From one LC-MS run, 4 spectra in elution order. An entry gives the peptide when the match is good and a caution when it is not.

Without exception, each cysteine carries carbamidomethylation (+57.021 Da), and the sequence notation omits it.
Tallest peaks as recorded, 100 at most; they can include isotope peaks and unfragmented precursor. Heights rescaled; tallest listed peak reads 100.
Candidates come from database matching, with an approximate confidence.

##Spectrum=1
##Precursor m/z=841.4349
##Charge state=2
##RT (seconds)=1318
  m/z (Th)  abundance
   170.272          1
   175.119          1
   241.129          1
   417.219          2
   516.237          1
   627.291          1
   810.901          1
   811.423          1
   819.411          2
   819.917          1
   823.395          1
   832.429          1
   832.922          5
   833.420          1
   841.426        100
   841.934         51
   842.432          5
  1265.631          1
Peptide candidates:
1. TREELSHALVENQR, probability 60%
Neutral mass: 1680.855 Da
Interpreted peaks:
175.119: y1
241.129: b2-NH3
417.219: y3
516.237: b4
832.429: prec-H2O++
832.922: prec-NH3++
833.420: prec-NH3++ 13C
1265.631: b11

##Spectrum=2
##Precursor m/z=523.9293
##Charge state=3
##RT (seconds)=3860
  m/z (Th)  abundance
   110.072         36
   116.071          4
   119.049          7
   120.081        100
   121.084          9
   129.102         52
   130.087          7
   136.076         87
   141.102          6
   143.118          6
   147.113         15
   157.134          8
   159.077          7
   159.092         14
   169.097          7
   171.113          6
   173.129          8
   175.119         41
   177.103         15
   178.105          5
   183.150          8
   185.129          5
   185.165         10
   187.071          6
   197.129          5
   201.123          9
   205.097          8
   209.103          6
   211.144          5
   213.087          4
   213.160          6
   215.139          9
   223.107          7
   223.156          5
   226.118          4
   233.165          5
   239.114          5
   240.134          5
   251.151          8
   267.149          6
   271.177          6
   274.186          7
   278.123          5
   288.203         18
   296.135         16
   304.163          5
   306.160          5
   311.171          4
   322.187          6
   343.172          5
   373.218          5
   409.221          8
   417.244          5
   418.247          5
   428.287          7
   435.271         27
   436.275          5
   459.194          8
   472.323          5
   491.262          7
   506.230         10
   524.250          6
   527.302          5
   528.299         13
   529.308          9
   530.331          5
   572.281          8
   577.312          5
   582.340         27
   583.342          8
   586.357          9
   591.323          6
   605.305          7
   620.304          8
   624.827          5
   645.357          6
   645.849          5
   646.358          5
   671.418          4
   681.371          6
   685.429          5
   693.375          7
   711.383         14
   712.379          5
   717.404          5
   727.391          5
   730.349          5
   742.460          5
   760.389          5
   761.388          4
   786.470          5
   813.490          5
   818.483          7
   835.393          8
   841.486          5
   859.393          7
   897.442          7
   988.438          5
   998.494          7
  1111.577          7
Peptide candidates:
1. YSAHLTGEEFFLR, probability 99%
Protein match: Mixed type I polyketide synthase-peptide synthetase (MXAN_3933, Q1D5G0) | Taxon: Myxococcus xanthus | Neutral mass: 1568.766 Da | Residues the ladder does not order: Y1-A3
Interpreted peaks:
110.072: imm(H)
120.081: imm(F)
121.084: imm(F) 13C
136.076: imm(Y)
159.077: int. SA
175.119: y1
187.071: int. GE
197.129: int. LT-H2O
209.103: int. AH
215.139: int. LT
223.107: a2
223.156: int. HL-CO
251.151: int. HL
271.177: y2-NH3
278.123: int. SAH-H2O
288.203: y2
296.135: int. SAH
322.187: int. AHL
409.221: int. SAHL
418.247: y3-NH3
435.271: y3
436.275: y3 13C
459.194: b4
572.281: b5
582.340: y4
583.342: y4 13C
624.827: y10++
693.375: y5-H2O
711.383: y5
730.349: b7
859.393: b8
897.442: y7
988.438: b9
998.494: y8
1111.577: y9

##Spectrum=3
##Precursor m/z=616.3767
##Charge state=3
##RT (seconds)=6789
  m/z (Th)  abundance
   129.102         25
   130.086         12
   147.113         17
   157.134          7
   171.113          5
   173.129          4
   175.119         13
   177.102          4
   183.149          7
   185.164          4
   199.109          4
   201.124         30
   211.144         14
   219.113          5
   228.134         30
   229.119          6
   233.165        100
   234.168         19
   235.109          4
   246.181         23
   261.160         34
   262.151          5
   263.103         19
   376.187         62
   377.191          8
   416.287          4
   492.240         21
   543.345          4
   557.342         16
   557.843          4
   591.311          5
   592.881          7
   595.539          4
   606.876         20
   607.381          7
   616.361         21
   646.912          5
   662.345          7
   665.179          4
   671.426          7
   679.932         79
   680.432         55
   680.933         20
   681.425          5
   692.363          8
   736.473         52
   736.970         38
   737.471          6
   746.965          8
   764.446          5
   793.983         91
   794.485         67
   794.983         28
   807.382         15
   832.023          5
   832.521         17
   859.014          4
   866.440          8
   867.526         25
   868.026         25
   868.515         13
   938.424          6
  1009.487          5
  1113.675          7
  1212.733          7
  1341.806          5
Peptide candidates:
1. LFDLPTSLRKFLGLVK, probability 90%
Protein match: arsenite-transporting ATPase (MXAN_4041, Q1D553) | Taxon: Myxococcus xanthus | Neutral mass: 1846.108 Da | Residues the ladder does not order: P5-L12, G13-L14
Interpreted peaks:
129.102: y1-H2O
130.086: y1-NH3
147.113: y1
171.113: int. LG
173.129: int. SL-CO
183.149: int. LP-CO
199.109: int. PT
201.124: int. SL
211.144: int. LP
229.119: int. DL
233.165: a2
234.168: a2 13C
235.109: int. FD-CO
246.181: y2
261.160: b2
263.103: int. FD
376.187: b3
377.191: b3 13C
416.287: y4
679.932: y12++
680.432: y12++ 13C
680.933: y12++ 13C2
736.473: y13++
736.970: y13++ 13C
737.471: y13++ 13C2
793.983: y14++
794.485: y14++ 13C
794.983: y14++ 13C2
859.014: y15-NH3++
867.526: y15++
868.026: y15++ 13C

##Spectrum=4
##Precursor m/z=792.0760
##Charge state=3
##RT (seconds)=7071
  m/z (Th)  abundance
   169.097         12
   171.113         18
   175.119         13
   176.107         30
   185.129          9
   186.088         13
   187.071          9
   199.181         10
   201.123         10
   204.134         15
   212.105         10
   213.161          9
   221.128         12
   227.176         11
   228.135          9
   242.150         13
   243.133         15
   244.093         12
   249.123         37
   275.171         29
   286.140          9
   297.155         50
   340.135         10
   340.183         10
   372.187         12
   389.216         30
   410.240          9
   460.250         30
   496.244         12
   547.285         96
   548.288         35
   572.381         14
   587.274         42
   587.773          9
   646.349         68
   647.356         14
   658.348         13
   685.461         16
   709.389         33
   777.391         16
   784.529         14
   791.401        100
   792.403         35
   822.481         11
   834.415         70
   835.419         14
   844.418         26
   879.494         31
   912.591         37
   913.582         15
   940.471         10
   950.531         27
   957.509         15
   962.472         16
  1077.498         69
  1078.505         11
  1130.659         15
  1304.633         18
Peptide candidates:
1. FTPAQLGELLGAVDQGMVSANAGK, probability 99%
Protein match: Aspartyl/glutamyl-tRNA(Asn/Gln) amidotransferase subunit B (gatB, Q1DCA2) | Taxon: Myxococcus xanthus | Neutral mass: 2373.206 Da | Residues the ladder does not order: F1-T2, P3-L6, G7-E8, G11-V13, G23-K24
Interpreted peaks:
169.097: int. PA
171.113: int. LG
186.088: int. QG
187.071: int. GE
199.181: int. LL-CO
204.134: y2
221.128: a2
227.176: int. LL
228.135: int. GAV
242.150: int. QL
243.133: int. EL
244.093: int. DQ
249.123: b2
275.171: y3
286.140: int. AVD
297.155: int. PAQ
372.187: y4-NH3
389.216: y4
410.240: int. PAQL
460.250: y5
547.285: y6
548.288: y6 13C
646.349: y7
647.356: y7 13C
658.348: b6
777.391: y8
834.415: y9
835.419: y9 13C
844.418: b8
940.471: b9-NH3
957.509: b9
962.472: y10
1077.498: y11
1078.505: y11 13C
1304.633: y14

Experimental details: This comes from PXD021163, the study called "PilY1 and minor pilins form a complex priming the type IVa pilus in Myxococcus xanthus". Taxon: Myxococcus xanthus DK 1622. The sample: strain: DK1622 derivative. Cleaved with trypsin. Spectrometer: Q Exactive.